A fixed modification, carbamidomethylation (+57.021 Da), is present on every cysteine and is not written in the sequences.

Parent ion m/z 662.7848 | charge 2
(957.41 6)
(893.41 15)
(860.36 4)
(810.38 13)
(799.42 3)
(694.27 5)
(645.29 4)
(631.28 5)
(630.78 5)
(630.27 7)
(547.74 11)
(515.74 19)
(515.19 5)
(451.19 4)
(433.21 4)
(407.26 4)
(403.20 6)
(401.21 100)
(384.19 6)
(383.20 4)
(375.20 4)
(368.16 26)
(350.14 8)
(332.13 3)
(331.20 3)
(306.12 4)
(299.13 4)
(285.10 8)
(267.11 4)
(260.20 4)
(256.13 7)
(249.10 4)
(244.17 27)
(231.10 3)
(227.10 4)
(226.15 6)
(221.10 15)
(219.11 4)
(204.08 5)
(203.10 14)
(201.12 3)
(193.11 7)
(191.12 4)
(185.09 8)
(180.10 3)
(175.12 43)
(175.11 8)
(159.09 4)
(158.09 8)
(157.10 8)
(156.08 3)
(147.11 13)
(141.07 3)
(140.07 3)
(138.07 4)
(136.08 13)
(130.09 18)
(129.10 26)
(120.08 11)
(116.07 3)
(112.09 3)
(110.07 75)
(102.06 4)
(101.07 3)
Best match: TEHM(+15.99)FFDPER
Match confidence: 0.99
Other possibilities: nothing close
Formula: C58H81N15O19S | Monoisotopic mass: 1323.5554 Da | Share of listed intensity explained: 62% | Backbone bonds with an ion: 5 of 9
Interpreted peaks: immonium E 102.06, immonium H 110.07, immonium R-NH3 112.09, immonium F 120.08, y1-NH3 158.09, y1 175.12, a2 203.10, int PE 227.10, b2 231.10, int EH-H2O 249.10, int EH 267.11, int HM(+15.99) 285.10, b3-H2O 350.14, b3 368.16, y3-H2O 383.20, y3-NH3 384.19, y3 401.21, b4-CH4SO 451.19, b4 515.19, y8-CH4SO^2 515.74, y8^2 547.74, prec-CH4SO^2 630.78, y5-H2O 645.29, y6 810.38, b7-CH4SO 860.36, y7-CH4SO 893.41, y7 957.41

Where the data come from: Protease for the digest: trypsin. Fragmentation by HCD; spectra measured on Q Exactive.